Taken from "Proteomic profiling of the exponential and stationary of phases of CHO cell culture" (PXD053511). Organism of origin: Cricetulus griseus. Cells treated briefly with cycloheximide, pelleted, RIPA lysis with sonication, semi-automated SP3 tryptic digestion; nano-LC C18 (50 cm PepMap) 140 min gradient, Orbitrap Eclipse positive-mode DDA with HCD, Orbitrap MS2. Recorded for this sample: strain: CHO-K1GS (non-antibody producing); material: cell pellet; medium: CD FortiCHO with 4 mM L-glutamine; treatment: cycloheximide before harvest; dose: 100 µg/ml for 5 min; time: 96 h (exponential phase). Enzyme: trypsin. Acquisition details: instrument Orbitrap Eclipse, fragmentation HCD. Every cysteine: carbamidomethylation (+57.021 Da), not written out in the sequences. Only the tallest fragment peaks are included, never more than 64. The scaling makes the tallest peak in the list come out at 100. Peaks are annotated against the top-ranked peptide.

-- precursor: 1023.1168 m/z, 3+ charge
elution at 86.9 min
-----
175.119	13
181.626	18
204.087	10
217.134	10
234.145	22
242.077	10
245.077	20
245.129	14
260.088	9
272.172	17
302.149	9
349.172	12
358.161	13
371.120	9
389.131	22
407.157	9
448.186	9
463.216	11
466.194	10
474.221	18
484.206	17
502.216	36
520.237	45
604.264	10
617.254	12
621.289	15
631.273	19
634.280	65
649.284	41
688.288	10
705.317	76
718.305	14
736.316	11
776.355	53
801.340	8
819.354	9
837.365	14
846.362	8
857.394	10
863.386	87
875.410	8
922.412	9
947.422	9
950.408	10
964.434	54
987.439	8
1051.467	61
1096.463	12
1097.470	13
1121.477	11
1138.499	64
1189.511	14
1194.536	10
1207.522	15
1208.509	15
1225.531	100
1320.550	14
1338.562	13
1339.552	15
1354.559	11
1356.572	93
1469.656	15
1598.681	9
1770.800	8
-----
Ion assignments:
y2 +SK	234.15
y3 +D	349.17
y4 +N	463.22
y5 +G	520.24
y6 +N	634.28
y7 +A	705.32
y8 +A	776.36
y9 +S	863.39
y10 +T	964.43
y11 +S	1051.47
y12 +S	1138.50
y13 +S	1225.53
y14 +M	1356.57
y15 +I	1469.66
y17++ +PF	857.39
y18 +G	1770.80
b3 +GSD	260.09
b4 +E	389.13
b5 +L	502.22
b6 +F	649.28
b7 +S	736.32
b8 +T	837.37
b10 +CV	1096.46
b13 +SNG	1354.56
b15 +PF	1598.68
y6-NH3	617.25
y7-NH3	688.29
y9-NH3	846.36
y12-NH3	1121.48
y13-H2O	1207.52
y13-NH3	1208.51
y13-H2O++	604.26
y14-H2O	1338.56
y14-NH3	1339.55
b3-H2O	242.08
b4-H2O	371.12
b5-H2O	484.21
b6-H2O	631.27
b7-H2O	718.31
b8-H2O	819.35
a5	474.22
a6	621.29
int PF-CO	217.13
int DE	245.08
int PF	245.13
int GPF	302.15
int DEL	358.16
int STCV	448.19
b10 iso1	1097.47
Candidate peptides:
- GSDELFSTCVSNGPFIMSSSTSAANGNDSK | 99%
Mods: only the fixed ones
Monoisotopic mass: 3066.3183 Da
Explained intensity: 88%
Backbone bonds with an ion: 23 of 29
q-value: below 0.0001
Residues whose order the peaks leave open: G1-D3, C9-V10, S11-N12, P14-F15, S29-K30